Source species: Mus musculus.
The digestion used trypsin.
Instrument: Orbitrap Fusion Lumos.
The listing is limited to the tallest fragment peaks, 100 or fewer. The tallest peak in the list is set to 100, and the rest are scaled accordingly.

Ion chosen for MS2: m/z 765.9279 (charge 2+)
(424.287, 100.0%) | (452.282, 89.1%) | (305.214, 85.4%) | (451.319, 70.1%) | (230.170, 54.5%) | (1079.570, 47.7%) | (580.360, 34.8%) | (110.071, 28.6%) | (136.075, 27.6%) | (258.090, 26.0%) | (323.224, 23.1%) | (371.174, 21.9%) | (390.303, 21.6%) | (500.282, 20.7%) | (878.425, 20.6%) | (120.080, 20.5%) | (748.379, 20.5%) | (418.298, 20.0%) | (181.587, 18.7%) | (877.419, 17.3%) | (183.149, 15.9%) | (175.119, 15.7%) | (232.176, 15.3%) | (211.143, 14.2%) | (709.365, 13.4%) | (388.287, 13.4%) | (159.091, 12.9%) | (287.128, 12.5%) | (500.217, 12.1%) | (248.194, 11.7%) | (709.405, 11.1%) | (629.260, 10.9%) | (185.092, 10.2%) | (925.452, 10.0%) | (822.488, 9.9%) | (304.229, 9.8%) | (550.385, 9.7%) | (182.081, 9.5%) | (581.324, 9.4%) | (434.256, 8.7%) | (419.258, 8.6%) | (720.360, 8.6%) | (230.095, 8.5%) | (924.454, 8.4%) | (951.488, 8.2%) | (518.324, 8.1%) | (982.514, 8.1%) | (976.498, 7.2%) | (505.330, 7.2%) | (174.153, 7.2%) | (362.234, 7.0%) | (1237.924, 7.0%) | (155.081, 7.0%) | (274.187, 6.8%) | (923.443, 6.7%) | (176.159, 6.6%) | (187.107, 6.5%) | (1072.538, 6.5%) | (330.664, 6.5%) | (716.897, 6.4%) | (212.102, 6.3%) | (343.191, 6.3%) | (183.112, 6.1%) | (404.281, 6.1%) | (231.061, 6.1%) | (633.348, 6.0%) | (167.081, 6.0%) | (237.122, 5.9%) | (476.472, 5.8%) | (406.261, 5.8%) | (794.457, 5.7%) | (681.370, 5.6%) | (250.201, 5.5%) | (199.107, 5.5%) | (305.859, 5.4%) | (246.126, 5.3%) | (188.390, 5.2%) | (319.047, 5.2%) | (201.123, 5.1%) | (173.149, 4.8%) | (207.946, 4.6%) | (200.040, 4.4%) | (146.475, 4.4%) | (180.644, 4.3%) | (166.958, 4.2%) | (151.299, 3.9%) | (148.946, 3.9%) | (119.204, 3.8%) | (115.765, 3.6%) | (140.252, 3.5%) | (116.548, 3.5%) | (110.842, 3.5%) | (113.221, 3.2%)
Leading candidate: (tmtpro)-FPC(cam)LEEK(tmtpro) (99%)
Mods: a TMTpro tag on the N-terminus, carbamidomethylation on C3 and a TMTpro tag on K7
Theoretical neutral mass: 1529.8409 Da
Backbone bonds with an ion: 6 of 6
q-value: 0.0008
Protein match: RNA cytidine acetyltransferase (Nat10, Q8K224)
Residues: 656-662
Taxon: Mus musculus
Stretches of unproven order: none
Marked peaks:
120.08,imm(F)
305.21,tag ion
371.17,internal-PC(cam)L
424.29,a1
451.32,y1
452.28,b1
500.22,internal-PC(cam)LE
580.36,y2
629.26,internal-PC(cam)LEE
681.37,a3
709.37,b3
709.41,y3
822.49,y4
951.49,b5
982.51,y5
1079.57,y6